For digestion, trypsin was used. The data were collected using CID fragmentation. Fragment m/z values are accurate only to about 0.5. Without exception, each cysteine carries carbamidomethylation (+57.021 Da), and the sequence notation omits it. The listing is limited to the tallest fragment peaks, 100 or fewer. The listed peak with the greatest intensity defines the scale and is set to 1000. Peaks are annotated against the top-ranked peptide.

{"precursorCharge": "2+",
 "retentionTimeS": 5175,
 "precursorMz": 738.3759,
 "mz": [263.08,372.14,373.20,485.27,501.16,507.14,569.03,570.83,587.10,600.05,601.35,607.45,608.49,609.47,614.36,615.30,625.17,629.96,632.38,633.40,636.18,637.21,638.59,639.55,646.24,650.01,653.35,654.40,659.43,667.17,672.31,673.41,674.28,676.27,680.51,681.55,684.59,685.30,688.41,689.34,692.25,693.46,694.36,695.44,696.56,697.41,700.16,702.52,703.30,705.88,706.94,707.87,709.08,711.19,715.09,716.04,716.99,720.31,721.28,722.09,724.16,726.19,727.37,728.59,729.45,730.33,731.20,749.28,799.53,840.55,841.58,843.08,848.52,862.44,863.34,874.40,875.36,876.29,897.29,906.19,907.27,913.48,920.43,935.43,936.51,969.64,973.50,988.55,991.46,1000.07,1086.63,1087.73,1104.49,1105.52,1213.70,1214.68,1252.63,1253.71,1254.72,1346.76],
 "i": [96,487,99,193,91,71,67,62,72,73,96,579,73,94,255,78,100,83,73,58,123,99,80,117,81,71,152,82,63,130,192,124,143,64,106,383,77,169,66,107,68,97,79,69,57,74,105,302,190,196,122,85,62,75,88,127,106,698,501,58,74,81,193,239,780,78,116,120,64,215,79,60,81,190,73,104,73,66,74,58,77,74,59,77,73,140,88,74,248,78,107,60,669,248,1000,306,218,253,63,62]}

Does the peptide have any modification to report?
Yes. Modification list: oxidation on M2.

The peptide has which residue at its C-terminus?
K = lysine.

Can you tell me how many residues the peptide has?
Residues: 13.

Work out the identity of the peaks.
y4 (372.14), y5 (485.27), y6 (614.36), y7 (727.37), y8 (840.55), y9 (969.64), y11 (1213.70), y11 2+ (607.45), b2 (263.08), b4 (507.14), b5 (636.18), b6 (749.28), b7 (862.44), b8 (991.46), b9 (1104.49), b8-H2O (973.50), parent-H2O 2+ (729.45), y4 isotope (373.20), y6 isotope (615.30), y8 isotope (841.58), b7 isotope (863.34), b9 isotope (1105.52), y11 isotope (1214.68)

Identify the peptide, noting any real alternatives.
DM(ox)PFELIEIPAGK (confidence 99%)